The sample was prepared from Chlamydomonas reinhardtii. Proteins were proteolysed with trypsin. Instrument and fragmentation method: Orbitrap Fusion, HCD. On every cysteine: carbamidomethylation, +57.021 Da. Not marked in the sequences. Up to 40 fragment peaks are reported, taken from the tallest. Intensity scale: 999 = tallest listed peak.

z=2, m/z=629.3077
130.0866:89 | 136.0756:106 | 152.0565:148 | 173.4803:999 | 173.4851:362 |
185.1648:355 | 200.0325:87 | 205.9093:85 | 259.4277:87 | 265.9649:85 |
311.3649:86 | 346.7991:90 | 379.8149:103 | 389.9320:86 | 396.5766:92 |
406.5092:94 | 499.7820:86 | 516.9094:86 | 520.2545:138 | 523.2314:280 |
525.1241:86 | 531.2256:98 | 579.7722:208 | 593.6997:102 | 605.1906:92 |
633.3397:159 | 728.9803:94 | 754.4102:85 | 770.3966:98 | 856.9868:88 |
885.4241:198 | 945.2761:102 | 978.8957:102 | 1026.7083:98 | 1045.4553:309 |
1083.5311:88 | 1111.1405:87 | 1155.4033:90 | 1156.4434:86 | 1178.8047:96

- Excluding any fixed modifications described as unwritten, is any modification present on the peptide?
  None.

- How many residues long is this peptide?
  11 residues long.

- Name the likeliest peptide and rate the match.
  1. VICDHLGVGCK	almost certain

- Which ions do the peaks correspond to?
  y5+ = 520.25, y6+ = 633.34, y7+ = 770.40, y8+ = 885.42, y9+ = 1045.46, y9++ = 523.23, y10++ = 579.77, y1-NH3+ = 130.09, a2+ = 185.16

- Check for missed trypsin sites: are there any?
  No site was missed.

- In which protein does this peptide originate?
  UDP-arabinopyranose mutase (EZY11, A2PZC2), residues 242 to 252.

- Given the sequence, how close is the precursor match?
  The mass error is +0.2 ppm, as the calculated m/z is 629.3076.